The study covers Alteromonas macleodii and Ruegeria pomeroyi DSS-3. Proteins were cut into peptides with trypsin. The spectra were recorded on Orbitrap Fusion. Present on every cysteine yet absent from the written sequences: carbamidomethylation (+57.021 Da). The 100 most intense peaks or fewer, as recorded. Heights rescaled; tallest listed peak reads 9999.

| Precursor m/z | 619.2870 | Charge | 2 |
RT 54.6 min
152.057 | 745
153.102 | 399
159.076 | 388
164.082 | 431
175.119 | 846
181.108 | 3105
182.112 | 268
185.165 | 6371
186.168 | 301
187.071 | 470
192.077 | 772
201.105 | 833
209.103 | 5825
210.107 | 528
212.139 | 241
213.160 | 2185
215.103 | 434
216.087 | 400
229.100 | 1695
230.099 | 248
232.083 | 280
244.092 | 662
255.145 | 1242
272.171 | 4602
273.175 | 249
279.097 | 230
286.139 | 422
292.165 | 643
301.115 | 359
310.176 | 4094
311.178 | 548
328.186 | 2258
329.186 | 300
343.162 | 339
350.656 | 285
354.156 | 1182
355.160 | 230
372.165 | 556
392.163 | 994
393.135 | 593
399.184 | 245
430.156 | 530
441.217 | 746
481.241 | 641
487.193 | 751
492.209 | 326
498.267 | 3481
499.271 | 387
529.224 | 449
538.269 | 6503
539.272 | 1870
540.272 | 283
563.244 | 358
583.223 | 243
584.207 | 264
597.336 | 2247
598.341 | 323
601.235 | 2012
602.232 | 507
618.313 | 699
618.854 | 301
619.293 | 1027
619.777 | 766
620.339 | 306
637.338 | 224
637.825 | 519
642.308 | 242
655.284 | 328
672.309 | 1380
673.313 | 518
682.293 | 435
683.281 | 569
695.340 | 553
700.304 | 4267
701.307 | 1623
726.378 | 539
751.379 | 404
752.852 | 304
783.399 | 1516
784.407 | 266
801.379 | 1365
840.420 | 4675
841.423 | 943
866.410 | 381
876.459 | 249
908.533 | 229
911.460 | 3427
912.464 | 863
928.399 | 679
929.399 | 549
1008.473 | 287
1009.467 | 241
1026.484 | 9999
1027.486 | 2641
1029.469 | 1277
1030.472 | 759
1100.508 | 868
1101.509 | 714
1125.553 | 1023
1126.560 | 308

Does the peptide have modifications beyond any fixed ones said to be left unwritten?
Modifications to report: none.

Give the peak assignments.
538.269	y4
209.103	b2
700.304	b6
310.176	y2
181.108	a2
601.235	b5
539.272	y4+i
701.307	b6+i
672.309	a6
1029.469	y8
354.156	b3-H2O
392.163	int. PMY
1100.508	y9
1030.472	y8+i
487.193	b4
441.217	y3
1101.509	y9+i
928.399	b8
292.165	y2-H2O
683.281	b6-NH3
372.165	b3
929.399	b8+i
311.178	y2+i
210.107	b2+i
673.313	a6+i
682.293	b6-H2O
751.379	y6
866.410	y7
492.209	int. YDNV
350.656	b6^2
540.272	y4+2i
182.112	a2+i
584.207	b5-NH3
399.184	b7^2
583.223	b5-H2O
355.160	b3-H2O+i
637.338	y5

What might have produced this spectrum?
HAYDNVPMYK
Conf.: 0.99
Probably mixed in: IVDAGGEVPEPR, charge 2, m/z 619.82; its peaks: y1 175.119, b2 213.160, y2 272.171, b3 328.186, y4 498.267, y5 597.336, b7 642.308, y6 726.378, y7 783.399, y8 840.420, y9 911.460, y10 1026.484, y11 1125.553